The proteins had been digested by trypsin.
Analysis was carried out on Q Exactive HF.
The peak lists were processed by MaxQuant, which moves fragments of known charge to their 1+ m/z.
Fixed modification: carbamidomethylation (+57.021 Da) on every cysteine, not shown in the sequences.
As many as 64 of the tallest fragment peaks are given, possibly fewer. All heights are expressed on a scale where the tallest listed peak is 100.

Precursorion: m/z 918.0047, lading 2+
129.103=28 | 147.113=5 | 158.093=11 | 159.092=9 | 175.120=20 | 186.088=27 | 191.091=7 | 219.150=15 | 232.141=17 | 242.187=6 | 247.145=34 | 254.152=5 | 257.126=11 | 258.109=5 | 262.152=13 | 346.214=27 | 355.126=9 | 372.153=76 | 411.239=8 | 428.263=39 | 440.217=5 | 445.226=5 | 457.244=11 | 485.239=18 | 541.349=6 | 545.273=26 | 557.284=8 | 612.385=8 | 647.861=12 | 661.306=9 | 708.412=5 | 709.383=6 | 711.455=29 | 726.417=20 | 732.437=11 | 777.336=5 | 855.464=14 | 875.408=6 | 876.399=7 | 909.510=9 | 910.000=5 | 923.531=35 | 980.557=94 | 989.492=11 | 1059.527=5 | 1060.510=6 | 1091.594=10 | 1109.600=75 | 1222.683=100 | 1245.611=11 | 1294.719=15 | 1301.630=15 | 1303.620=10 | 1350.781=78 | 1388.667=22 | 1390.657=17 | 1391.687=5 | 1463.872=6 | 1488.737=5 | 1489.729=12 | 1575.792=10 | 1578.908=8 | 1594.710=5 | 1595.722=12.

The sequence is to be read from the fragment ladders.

At charge 2+, a precursor m/z of 918.0047 gives a neutral mass of 1833.995 Da.

Stepping through the y ions from the C-terminus, beginning from water plus a proton (19.018):
y1 175.120: +156.102 = R
y? 428.263: +253.143 = perhaps P + R (order unknown)
y? 541.349: +113.086 = L/I
y? 612.385: +71.036 = A
y? 711.455: +99.070 = V
y? 923.531: +212.076 = perhaps D + P (order unknown)
y? 980.557: +57.026 = G
y? 1109.600: +129.043 = E
y? 1222.683: +113.083 = L/I
y? 1350.781: +128.098 = K
y? 1463.872: +113.091 = L/I
The whole peptide (MH+) lies 371.13 above the last y ion, matching a stretch of undetermined residues

With a proton (1.007) as the starting point, the b ladder from the N-terminus reads:
b2 186.088: +185.081 = perhaps A + N, or G + Q (order unknown)
b3 257.126: +71.038 = A
b4 372.153: +115.027 = D
b5 485.239: +113.086 = L/I
b7 726.417: +241.178 = perhaps K + L/I (order unknown)
b8 855.464: +129.047 = E

Putting the steps together: {185.081}ADLKLEG{212.076}VAL{253.143}R. This is not a full sequence. L stands for leucine or isoleucine, which have the same mass.

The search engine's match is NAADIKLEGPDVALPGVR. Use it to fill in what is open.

185.081: NA, 185.080 by calculation
212.076: PD, 212.080 by calculation
253.143: PGV, 253.143 by calculation
Total: 1833.995 Da calculated, 1833.995 Da from the precursor.

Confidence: 99%
Peak identities: 158.093 = a_2 | 175.120 = y_1 | 186.088 = b_2 | 242.187 = int(IK) | 254.152 = int(PGV) | 257.126 = b_3 | 258.109 = int(AAD) | 355.126 = b_4-NH3 | 372.153 = b_4 | 411.239 = y_4-NH3 | 428.263 = y_4 | 457.244 = a_5 | 485.239 = b_5 | 541.349 = y_5 | 612.385 = y_6 | 708.412 = b_7-H2O | 711.455 = y_7 | 726.417 = b_7 | 732.437 = y_14++ | 855.464 = b_8 | 923.531 = y_9 | 980.557 = y_10 | 1091.594 = y_11-H2O | 1109.600 = y_11 | 1222.683 = y_12 | 1350.781 = y_13 | 1463.872 = y_14